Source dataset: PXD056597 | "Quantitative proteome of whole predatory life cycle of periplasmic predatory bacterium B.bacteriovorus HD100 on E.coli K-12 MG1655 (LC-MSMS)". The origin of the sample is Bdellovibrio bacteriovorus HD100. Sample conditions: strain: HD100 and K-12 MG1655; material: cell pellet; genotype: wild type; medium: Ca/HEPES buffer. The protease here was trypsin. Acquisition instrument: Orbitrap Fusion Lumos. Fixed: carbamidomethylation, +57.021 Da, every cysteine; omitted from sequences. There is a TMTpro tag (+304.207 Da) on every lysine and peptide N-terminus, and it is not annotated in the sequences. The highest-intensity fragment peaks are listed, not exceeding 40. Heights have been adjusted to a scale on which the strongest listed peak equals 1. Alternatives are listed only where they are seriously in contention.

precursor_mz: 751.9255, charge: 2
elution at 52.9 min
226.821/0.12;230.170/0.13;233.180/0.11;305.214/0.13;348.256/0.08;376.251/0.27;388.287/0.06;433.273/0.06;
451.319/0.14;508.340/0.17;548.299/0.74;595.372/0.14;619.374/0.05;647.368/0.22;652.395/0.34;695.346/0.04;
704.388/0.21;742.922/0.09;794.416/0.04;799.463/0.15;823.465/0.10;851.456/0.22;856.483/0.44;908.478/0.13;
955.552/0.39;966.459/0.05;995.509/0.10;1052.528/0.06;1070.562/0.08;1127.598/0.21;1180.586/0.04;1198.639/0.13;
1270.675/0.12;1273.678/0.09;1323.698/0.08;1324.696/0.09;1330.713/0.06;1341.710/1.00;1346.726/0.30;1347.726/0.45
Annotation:
451.319,y1
508.340,y2
595.372,y3
652.395,y4
799.463,y5
856.483,y6
955.552,y7
1127.598,y9
376.251,b1
433.273,b2
548.299,b3
647.368,b4
704.388,b5
851.456,b6
908.478,b7
995.509,b8
1052.528,b9
348.256,a1
619.374,a4
823.465,a6
742.922,parent-H2O^2+
305.214,tag ion
Shortlist:
1) AGDVGFGSGK [0.99]
Modifications: only the fixed ones
Theoretical neutral mass: 1501.8386 Da
Precursor error: -1.4 ppm
Share of listed intensity explained: 60%
Backbone bonds with an ion: 9 of 9
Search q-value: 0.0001
Protein match: Small ribosomal subunit protein uS5 (rpsE, Q6MJ29)
Residues: 43-52
Organism: Bdellovibrio bacteriovorus
Observed mass: 1501.836 Da
Order not fixed by the main ion series: none